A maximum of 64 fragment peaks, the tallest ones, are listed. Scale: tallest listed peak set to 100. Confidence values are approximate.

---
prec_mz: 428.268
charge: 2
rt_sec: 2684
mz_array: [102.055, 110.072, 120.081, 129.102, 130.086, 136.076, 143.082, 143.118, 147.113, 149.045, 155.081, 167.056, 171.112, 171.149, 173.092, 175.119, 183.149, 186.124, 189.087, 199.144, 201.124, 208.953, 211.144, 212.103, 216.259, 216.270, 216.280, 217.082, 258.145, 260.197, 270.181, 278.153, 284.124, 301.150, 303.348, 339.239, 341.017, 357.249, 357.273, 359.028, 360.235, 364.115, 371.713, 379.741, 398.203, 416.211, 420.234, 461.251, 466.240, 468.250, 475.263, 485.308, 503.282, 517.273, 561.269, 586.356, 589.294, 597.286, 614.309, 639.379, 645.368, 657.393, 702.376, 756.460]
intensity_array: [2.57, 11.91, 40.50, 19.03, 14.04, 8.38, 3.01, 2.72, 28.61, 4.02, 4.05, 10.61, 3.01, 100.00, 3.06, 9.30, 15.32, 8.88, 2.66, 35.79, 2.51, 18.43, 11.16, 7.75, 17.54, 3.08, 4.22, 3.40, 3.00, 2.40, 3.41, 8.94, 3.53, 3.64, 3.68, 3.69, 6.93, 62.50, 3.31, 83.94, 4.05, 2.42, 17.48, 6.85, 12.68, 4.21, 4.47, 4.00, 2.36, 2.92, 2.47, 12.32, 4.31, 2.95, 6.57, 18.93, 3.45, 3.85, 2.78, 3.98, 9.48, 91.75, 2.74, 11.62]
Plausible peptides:
1. VVATGAPIK (firm)
Modified residues: none; Chemical formula: C39H70N10O11; Calculated monoisotopic mass: 854.5226 Da; Cleavages seen: 7 of 8; Source protein: ATP synthase subunit beta (atpD, B9L7Y7); Precursor neutral mass: 854.521 Da; Order taken from the database: G5-A6
Ions assigned: y1 (147.113), y2 (260.197), y3 (357.249), y5 (485.308), y6 (586.356), y7 (657.393), y8 (756.460), b2 (199.144), b3 (270.181), y1-H2O (129.102), y1-NH3 (130.086), y3-H2O (339.239), y7-H2O (639.379), a2 (171.149), VA-CO internal (143.118), AT-H2O internal (155.081), VA internal (171.112), AT internal (173.092), PI-CO internal (183.149), PI internal (211.144), ATGA internal (301.150)

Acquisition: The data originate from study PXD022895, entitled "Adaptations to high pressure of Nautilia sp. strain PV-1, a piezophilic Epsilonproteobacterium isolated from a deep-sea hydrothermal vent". The sample comes from Nautilia sp. PV-1. Recorded for this sample: strain: PV-1; material: cells; genome: NZ_CP026530. The protease used was trypsin. The instrument in this experiment was Q Exactive HF.